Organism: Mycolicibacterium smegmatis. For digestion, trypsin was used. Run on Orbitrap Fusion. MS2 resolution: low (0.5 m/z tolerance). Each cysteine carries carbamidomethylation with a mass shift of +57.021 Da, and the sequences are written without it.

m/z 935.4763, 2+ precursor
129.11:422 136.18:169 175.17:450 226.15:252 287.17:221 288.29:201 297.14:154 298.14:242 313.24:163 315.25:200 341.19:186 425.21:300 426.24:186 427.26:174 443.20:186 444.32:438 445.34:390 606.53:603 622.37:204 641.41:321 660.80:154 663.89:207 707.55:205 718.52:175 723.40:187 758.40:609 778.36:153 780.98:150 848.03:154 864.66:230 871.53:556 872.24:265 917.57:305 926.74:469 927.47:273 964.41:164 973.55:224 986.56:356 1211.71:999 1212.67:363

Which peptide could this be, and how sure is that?
QWQTDPKDLPASNITR
Estimated confidence: 99%

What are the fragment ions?
1211.71 -> y11 | 758.40 -> y7 | 606.53 -> y11(2+) | 871.53 -> y8 | 926.74 -> p-18(2+) | 175.17 -> y1 | 1212.67 -> y11 isotope | 986.56 -> y9 | 425.21 -> b3-18 | 298.14 -> b2-17 | 287.17 -> a2 | 663.89 -> y12(2+) | 315.25 -> b2 | 443.20 -> b3 | 297.14 -> b2-18 | 778.36 -> y14(2+)

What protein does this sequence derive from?
UDP-galactopyranose mutase (glf, I7GAR6), residues 174 to 189.

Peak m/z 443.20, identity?
The peak at m/z 443.20 belongs to b3, i.e. the first 3 residues (QWQ), charge 1+.

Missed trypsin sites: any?
It contains 1, located after K7.

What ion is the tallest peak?
m/z 1211.71 is labelled y11, which refers to the last 11 residues (PKDLPASNITR), charge 1+.